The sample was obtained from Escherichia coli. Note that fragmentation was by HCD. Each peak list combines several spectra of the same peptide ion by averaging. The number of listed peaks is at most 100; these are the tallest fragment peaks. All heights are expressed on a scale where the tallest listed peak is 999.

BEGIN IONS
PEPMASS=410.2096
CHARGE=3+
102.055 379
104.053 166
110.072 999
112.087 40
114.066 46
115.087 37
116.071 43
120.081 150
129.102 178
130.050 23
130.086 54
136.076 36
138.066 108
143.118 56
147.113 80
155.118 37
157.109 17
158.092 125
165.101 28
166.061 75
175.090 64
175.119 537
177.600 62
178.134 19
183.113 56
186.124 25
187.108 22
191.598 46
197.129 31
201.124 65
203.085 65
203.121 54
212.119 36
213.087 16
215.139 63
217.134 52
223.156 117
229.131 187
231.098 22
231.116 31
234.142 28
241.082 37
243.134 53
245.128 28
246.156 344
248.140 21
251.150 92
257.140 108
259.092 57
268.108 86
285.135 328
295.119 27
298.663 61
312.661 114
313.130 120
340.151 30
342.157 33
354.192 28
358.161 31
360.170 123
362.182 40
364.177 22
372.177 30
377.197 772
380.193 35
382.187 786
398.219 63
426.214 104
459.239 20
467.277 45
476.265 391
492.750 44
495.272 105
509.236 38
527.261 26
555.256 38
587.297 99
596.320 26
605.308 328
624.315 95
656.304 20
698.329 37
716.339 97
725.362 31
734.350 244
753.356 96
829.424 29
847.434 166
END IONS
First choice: PFHIEEVMAR [0.99]
Mods: none
Formula: C55H85N15O15S
Calculated monoisotopic mass: 1227.6070 Da
Explained intensity: 83%
Source protein: Transcriptional regulatory protein PhoP (phoP, P23836)
Position in protein: 102-111
Residues whose order the peaks leave open: P1-F2
Annotation:
  110.072 immonium H
  382.187 b3
  377.197 y3
  175.119 y1
  476.265 y4
  102.055 immonium E
  246.156 y2
  605.308 y5
  285.135 internal FH
  734.350 y6
  229.131 y2-NH3
  104.053 immonium M
  847.434 y7
  120.081 immonium F
  158.092 y1-NH3
  360.170 y3-NH3
  223.156 internal HI-CO
  312.661 b5²⁺
  257.140 internal FH-CO
  495.272 b4
  587.297 y5-H2O
  716.339 y6-H2O
  753.356 b6
  624.315 b5
  251.150 internal HI
  203.085 internal MA
  175.090 internal MA-CO
  215.139 internal IE-CO
  398.219 internal FHI
  259.092 internal EE
  203.121 internal VM-CO
  243.134 internal IE
  217.134 a2
  191.598 b3²⁺
  467.277 a4
  492.750 y8²⁺
  112.087 immonium R-NH3
  362.182 internal HIE-H2O
  509.236 internal HIEE
  241.082 internal EE-H2O
  380.193 internal HIE
  725.362 a6
  358.161 internal EEV
  231.116 internal VM
  372.177 internal IEE
  340.151 internal EEV-H2O
  829.424 y7-H2O
  354.192 a3
  245.128 b2
  527.261 internal FHIE
  596.320 a5
  231.098 internal EE-CO
  364.177 b3-H2O
  248.140 b4²⁺
  459.239 y4-NH3
  157.109 y1-H2O